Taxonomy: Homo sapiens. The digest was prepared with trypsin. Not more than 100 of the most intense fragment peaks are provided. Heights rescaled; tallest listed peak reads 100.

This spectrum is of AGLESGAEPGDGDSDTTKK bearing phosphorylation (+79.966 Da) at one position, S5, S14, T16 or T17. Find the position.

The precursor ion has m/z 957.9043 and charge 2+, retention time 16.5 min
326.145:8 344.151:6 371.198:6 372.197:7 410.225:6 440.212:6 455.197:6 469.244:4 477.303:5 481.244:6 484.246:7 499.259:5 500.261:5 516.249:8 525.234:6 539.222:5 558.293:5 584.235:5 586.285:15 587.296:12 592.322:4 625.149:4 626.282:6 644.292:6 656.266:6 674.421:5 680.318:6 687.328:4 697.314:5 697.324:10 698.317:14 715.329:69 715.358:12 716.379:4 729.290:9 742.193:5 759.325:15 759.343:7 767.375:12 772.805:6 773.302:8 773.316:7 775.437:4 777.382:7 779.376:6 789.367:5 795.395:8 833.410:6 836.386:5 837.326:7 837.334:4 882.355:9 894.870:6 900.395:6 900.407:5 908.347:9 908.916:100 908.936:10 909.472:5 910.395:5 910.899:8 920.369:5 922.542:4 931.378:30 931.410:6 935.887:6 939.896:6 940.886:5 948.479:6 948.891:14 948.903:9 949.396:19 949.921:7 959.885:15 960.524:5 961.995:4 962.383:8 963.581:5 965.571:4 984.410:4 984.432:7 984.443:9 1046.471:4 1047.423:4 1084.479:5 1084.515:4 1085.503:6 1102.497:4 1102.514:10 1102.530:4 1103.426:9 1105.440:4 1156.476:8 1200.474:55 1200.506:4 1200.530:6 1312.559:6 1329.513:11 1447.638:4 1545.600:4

The fragment evidence, y4 at 477.303 and y5 at 592.322, agrees with S14 but not with T16. The evidence from y4 at 477.303 and y5 at 592.322 fits S14 and not T17. Placement on S14 fits b8 at 715.329, y8 at 931.378 and y11 at 1200.474; placement on S5 does not. The modification is on S14: AGLESGAEPGDGDS[Phospho]DTTKK.

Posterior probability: 95%
Annotated peaks:
b4 371.198
b5-H2O 440.212
y4 477.303
a7 558.293
b7 586.285
y5 592.322
y12-H2O++ 656.266
y14-H3PO4++ 680.318
a8 687.328
b8-H2O 697.314
b8 715.329
y14++ 729.290
y6 759.325
y15++ 772.805
y15++ iso1 773.302
y8-H3PO4 833.410
y16++ 837.334
prec-H3PO4++ 908.916
y8 931.378
prec-H2O++ 948.891
prec-NH3++ 949.396
b11 984.432
y11-H3PO4 1102.497
y10 1103.426
b13 1156.476
y11 1200.474
y12 1329.513